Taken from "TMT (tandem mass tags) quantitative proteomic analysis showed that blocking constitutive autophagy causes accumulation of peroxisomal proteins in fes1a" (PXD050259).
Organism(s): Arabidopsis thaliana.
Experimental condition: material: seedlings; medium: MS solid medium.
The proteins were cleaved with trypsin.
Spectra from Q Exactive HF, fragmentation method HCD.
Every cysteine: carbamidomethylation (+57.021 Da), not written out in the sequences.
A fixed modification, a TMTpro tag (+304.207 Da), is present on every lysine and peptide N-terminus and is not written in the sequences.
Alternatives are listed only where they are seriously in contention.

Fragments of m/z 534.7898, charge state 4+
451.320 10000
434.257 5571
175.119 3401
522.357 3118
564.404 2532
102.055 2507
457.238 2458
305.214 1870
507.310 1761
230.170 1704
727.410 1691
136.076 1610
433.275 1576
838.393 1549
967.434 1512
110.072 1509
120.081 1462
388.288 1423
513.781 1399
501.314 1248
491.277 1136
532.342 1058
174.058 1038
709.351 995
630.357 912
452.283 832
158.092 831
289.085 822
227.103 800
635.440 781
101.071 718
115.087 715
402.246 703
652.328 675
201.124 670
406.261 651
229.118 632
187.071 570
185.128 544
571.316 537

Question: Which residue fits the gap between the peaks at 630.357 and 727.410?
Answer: A residue mass of 97.053, that of proline (P), matches the observed gap of 97.053.

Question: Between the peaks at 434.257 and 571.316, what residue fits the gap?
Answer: The gap amounts to 137.059; the matching residue is histidine (H) at residue mass 137.059.

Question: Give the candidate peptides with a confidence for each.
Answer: EHVENLPQASPEVGGLR
Estimated confidence: firm
Competing matches: n/a

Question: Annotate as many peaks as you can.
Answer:
  101.071 immonium Q
  102.055 immonium E
  110.072 immonium H
  158.092 y1-NH3
  175.119 y1
  305.214 tag ion
  402.246 y4
  406.261 a1
  434.257 b1
  457.238 b5++
  501.314 y5
  513.781 b6++
  571.316 b2
  630.357 y6
  727.410 y7

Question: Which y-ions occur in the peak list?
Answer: y1, y4, y5, y6 and y7.

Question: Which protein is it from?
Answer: Glutamyl-tRNA reductase 1, chloroplastic (HEMA1, P42804), residues 359 to 375 (shared; other genes: 2).

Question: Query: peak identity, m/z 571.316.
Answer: m/z 571.316 is labelled b2, which refers to the first 2 residues (EH), charge 1+.

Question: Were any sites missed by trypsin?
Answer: None.